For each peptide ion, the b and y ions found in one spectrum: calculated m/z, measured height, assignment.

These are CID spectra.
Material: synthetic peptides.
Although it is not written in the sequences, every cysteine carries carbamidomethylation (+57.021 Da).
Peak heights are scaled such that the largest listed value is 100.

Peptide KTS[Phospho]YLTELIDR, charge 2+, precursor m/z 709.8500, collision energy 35
230.150  18 "b2",
290.146  14 "y2",
323.182  8 "y5(2+)",
337.151  8 "b5(2+)",
373.706  10 "y6(2+)",
387.675  4 "b6(2+)",
397.148  23 "b3",
403.230  16 "y3",
430.248  12 "y7(2+)",
452.197  9 "b7(2+)",
508.739  14 "b8(2+)",
511.779  7 "y8(2+)",
516.314  44 "y4",
560.212  49 "b4",
565.281  14 "b9(2+)",
595.279  43 "y9(2+)",
622.794  18 "b10(2+)",
645.357  53 "y5",
645.802  80 "y10(2+)",
673.296  70 "b5",
746.404  55 "y6",
774.343  11 "b6",
859.488  47 "y7",
903.386  10 "b7",
1016.470  6 "b8",
1022.552  100 "y8",
1129.554  16 "b9",
1189.550  36 "y9",
1244.581  19 "b10",
1290.598  75 "y10"